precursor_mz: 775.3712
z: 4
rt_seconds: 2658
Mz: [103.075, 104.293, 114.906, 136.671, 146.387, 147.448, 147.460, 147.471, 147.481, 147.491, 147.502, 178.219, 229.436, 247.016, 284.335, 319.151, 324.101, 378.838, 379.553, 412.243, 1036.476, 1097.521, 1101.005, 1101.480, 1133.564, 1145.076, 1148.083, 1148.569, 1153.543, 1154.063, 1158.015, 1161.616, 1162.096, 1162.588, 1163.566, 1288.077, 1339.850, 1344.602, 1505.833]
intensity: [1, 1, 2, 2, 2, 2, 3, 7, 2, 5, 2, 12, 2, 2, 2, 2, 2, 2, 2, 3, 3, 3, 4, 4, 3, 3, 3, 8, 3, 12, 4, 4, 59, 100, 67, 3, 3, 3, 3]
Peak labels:
412.243: z4
1036.476: c17++
1101.005: c18++
1158.015: c19++
1288.077: c21++
Best candidate: WYNNQSLGHGSHSFIYYENM[Oxidation]LLGVPR
Chance of being right: 0.60
Alternatives: none of these (0.40)

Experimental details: Conditions of this sample: run type: standard; material: synthetic tryptic peptide pool. MS/MS on Orbitrap Fusion ETD, fragmentation by ETD. Sample: chemically synthesised peptides.